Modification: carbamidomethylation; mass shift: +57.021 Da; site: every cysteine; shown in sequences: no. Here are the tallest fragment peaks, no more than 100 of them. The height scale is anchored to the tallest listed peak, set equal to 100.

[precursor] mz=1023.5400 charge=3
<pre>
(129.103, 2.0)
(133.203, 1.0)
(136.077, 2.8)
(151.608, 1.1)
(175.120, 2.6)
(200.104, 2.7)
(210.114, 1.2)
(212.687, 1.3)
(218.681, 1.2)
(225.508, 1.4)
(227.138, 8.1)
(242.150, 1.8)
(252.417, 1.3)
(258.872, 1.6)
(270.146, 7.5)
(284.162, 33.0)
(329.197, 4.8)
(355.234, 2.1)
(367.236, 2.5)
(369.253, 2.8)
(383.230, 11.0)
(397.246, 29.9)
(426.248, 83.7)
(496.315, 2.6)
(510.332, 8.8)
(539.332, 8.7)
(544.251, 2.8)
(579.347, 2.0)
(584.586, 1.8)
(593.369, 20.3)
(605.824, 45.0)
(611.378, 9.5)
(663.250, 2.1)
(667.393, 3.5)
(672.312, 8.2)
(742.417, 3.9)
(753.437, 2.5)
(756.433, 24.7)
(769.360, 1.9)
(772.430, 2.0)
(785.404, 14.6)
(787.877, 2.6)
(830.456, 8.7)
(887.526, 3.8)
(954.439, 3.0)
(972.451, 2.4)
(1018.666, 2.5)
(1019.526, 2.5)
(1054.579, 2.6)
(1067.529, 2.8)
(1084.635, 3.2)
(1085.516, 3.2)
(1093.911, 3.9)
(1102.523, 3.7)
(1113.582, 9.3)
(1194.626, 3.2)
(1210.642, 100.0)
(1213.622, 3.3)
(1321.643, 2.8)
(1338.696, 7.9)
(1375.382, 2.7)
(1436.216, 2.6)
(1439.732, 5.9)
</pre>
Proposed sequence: (+42.01)-ALGILTYLGQSAAEAQTQPPWYQLPPGR, 99%
Mass error: +7.0 ppm
Protein: Leukocyte receptor cluster member 1 (LENG1, Q96BZ8)
Location: 110-137
Species: Homo sapiens
Interpreted peaks:
| m/z | ion |
|---|---|
| 136.077 | imm Y |
| 175.120 | y1 |
| 200.104 | internal-AQ |
| 227.138 | b2 |
| 242.150 | internal-QL |
| 284.162 | b3 |
| 329.197 | y3 |
| 369.253 | a4 |
| 397.246 | b4 |
| 426.248 | y4 |
| 510.332 | b5 |
| 539.332 | y5 |
| 593.369 | b6-18 |
| 605.824 | y10^2+ |
| 611.378 | b6 |
| 667.393 | y6 |
| 672.312 | internal-PPWYQ |
| 756.433 | b7-18 |
| 785.404 | internal-PPWYQL |
| 830.456 | y7 |
| 887.526 | b8 |
| 1113.582 | y9 |
| 1210.642 | y10 |
| 1338.696 | y11 |

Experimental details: The sample is from Homo sapiens. Protease: trypsin. The data were collected using HCD fragmentation.